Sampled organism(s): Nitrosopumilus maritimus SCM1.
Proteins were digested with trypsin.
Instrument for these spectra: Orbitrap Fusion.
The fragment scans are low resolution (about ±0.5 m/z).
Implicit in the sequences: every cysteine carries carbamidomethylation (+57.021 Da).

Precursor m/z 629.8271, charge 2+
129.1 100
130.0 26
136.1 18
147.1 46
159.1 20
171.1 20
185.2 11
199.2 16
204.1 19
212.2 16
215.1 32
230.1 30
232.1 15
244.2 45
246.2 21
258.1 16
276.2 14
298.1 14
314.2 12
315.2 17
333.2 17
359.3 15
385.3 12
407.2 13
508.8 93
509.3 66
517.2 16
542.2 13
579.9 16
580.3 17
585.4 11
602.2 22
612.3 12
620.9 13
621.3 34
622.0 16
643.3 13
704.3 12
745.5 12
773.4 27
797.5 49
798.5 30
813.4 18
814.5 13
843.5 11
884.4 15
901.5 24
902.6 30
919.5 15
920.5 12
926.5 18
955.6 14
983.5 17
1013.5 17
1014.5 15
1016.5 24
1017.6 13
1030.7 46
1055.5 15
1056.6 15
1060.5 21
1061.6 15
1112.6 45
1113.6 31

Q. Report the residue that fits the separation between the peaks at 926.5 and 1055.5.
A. Taking the difference yields 129.0, in agreement with glutamate (E), residue mass 129.0.

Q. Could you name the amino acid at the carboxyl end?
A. Lysine (K)

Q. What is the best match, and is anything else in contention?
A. RMPEELGIEGK
Estimated confidence: high, 99%

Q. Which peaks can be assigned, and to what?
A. 129.1 is a1 or y1-H2O, 147.1 is y1, 204.1 is y2, 315.2 is y3-H2O, 333.2 is y3, 385.3 is b3, 620.9 is p-H2O^2, 643.3 is b5, 745.5 is y7, 813.4 is b7, 926.5 is b8, 1055.5 is b9, 1112.6 is b10, 1113.6 is b10 isotope